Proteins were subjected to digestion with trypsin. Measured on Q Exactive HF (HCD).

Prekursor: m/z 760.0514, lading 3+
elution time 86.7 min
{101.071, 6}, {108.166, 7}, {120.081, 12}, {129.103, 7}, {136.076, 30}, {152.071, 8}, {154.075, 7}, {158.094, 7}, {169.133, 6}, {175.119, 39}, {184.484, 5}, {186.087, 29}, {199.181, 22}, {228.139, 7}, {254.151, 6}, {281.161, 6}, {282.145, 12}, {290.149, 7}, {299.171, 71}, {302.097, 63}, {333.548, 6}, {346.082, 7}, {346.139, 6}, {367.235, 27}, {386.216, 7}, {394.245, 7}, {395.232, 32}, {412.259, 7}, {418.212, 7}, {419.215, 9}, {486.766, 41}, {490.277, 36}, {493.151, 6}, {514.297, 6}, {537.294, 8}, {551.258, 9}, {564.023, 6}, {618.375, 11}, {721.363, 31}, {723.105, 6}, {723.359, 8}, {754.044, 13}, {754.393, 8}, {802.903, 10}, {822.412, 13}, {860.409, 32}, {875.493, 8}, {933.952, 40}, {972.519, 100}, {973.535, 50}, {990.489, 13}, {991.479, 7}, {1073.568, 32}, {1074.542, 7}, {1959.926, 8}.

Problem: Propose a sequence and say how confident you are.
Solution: QGLLFDDDSTLTPEQKPFAR - 0.99

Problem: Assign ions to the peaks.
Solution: 175.12 y1 +R, 490.28 y4 +PFA, 618.38 y5 +K, 972.52 y8 +PEQ, 486.77 y8(2+), 1073.57 y9 +T, 537.29 y9(2+), 802.90 y14(2+), 860.41 y15(2+) +D, 933.95 y16(2+) +F, 990.49 y17(2+) +L, 186.09 b2 +QG, 299.17 b3 +L, 412.26 b4 +L, 281.16 b3-H2O, 282.15 b3-NH3, 394.25 b4-H2O, 395.23 b4-NH3, 101.07 a1, 158.09 a2, 754.04 parent-H2O(3+), 120.08 F immonium

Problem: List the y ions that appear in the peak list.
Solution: y1, y4, y5, y8, y9, y14, y15, y16 and y17.